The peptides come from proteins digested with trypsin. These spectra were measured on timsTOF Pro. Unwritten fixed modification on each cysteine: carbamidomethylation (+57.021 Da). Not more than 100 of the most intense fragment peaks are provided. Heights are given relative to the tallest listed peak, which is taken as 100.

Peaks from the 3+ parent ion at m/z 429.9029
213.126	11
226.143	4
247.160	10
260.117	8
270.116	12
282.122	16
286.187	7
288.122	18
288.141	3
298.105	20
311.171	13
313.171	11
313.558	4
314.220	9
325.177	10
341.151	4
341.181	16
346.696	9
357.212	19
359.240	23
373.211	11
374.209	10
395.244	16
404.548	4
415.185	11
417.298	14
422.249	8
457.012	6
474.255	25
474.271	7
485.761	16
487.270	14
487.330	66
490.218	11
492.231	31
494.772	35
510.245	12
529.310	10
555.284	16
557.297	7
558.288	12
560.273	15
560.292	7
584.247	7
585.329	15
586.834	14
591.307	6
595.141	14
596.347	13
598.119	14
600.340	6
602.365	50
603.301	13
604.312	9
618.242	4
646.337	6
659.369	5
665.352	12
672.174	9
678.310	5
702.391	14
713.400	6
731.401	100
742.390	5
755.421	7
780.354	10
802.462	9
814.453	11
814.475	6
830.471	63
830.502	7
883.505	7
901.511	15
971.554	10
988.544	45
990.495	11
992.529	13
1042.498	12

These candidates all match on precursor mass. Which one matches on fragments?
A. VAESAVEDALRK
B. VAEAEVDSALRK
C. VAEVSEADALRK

Answer: A
Looking at matched b and y ions, we get 8 for A, 3 for B and 4 for C.

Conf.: secure, 99%
Annotation:
- y6, 731.401
- y4, 487.330
- y7, 830.471
- y5, 602.365
- y9, 988.544
- y9²⁺, 494.772
- y9-H2O²⁺, 485.761
- y5-NH3, 585.329
- y8, 901.511
- AVED internal, 415.185
- y2-NH3, 286.187
- b6, 557.297
- y8-H2O, 883.505
- y6-H2O, 713.400